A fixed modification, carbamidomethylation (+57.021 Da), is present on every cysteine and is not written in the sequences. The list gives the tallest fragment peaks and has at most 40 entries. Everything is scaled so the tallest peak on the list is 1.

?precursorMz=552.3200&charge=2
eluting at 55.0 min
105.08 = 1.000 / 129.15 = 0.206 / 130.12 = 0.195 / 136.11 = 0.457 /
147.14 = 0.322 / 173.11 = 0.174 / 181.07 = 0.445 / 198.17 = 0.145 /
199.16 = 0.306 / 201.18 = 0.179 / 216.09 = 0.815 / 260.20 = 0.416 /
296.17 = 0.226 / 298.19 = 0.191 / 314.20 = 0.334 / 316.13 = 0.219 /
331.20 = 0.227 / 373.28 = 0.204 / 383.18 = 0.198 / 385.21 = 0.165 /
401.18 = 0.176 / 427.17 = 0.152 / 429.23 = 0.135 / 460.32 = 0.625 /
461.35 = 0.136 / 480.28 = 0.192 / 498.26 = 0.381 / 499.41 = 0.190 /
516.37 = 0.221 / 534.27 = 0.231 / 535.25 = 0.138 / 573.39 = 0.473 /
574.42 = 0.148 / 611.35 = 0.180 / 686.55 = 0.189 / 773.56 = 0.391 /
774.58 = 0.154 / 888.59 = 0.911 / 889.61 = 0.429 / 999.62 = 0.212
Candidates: {"SQDSIISILK": "99%"}
Modified residues: none
Calculated mass: 1102.6234 Da
Mass error: +1.9 ppm
Bonds covered: 8 of 9
Observed mass: 1102.625 Da
Order not fixed by the main ion series: S1-Q2
Annotation: {"129.15": "y(1)-H2O", "147.14": "y(1)", "198.17": "b(2)-H2O", "199.16": "b(2)-NH3", "216.09": "b(2)", "260.20": "y(2)", "314.20": "b(3)-NH3", "331.20": "b(3)", "373.28": "y(3)", "401.18": "b(4)-NH3", "460.32": "y(4)", "461.35": "y(4) 13C", "573.39": "y(5)", "574.42": "y(5) 13C", "686.55": "y(6)", "773.56": "y(7)", "774.58": "y(7) 13C", "888.59": "y(8)", "889.61": "y(8) 13C", "999.62": "y(9)-NH3"}

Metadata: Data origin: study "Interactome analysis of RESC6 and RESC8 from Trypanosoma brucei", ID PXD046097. The biological source of the sample is Trypanosoma brucei. The study asks how the organizer protein RESC14 shapes protein interactions within the RNA editing substrate binding complex in Trypanosoma brucei mitochondria. RESC6 and RESC8 were TurboID-tagged in a RESC14 RNAi background, biotinylated mitochondrial proteins were pulled down with streptavidin, and the parental 29-13 cells served as the negative control. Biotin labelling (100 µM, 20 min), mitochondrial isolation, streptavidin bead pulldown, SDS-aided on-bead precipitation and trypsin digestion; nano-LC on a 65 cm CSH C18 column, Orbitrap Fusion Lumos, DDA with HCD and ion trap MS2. Conditions of this sample: strain: procyclic form 29-13; material: mitochondrial extract; extract: streptavidin pulldown of biotinylated proteins; genotype: RESC6-TurboID, RESC14 RNAi. Proteins were proteolysed with trypsin. Recorded with HCD fragmentation (instrument: Orbitrap Fusion Lumos). MS2 resolution: low (0.5 m/z tolerance).